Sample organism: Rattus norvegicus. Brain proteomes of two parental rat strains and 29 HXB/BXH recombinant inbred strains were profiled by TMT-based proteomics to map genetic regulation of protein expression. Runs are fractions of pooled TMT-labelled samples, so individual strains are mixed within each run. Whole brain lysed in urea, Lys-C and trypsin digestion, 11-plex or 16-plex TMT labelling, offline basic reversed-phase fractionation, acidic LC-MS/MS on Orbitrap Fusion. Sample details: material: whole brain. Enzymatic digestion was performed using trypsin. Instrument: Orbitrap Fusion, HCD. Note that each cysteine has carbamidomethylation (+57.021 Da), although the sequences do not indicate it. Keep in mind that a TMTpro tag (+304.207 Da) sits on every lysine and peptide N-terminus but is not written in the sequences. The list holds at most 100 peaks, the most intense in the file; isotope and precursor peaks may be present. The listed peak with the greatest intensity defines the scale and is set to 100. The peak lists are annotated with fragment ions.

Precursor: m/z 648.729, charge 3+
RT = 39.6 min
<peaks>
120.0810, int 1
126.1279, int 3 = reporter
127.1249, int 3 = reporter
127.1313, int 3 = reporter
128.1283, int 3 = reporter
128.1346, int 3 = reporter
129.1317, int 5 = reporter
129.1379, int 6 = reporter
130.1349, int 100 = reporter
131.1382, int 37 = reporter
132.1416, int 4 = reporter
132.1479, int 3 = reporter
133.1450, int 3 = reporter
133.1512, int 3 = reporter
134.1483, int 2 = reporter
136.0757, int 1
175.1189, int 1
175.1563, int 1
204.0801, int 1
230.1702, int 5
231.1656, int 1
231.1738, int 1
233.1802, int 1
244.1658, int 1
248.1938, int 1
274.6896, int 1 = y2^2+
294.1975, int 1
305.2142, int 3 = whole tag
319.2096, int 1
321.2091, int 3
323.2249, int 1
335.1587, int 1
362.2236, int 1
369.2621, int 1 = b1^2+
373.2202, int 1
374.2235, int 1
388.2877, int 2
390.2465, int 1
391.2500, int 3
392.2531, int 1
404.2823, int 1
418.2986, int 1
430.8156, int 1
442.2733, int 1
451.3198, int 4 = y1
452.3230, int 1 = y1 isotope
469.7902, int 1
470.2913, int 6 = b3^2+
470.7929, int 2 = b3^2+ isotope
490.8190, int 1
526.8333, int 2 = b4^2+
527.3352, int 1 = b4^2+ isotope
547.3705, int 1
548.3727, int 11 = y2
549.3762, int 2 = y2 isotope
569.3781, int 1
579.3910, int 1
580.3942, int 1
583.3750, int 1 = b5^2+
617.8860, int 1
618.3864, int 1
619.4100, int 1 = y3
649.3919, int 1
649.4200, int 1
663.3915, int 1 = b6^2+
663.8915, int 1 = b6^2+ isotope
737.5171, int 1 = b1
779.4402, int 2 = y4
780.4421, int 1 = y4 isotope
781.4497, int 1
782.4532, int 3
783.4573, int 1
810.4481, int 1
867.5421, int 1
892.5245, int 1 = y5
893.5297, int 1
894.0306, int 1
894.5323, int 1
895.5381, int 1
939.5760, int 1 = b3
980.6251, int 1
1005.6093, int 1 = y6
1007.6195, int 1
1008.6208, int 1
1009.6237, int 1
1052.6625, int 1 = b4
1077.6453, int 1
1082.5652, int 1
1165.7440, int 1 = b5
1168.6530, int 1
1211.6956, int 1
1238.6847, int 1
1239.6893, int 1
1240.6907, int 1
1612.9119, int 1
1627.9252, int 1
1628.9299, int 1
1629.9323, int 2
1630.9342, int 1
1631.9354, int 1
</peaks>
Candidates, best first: {"KSDLICAPK": 0.99}
Chemical formula: C68[13C]21H153N15[15N]6O23S | Calculated mass: 1943.1696 Da | Bond coverage: 7 of 8 | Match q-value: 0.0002 | Taxon: Rattus norvegicus | Residues whose order the peaks leave open: S2-D3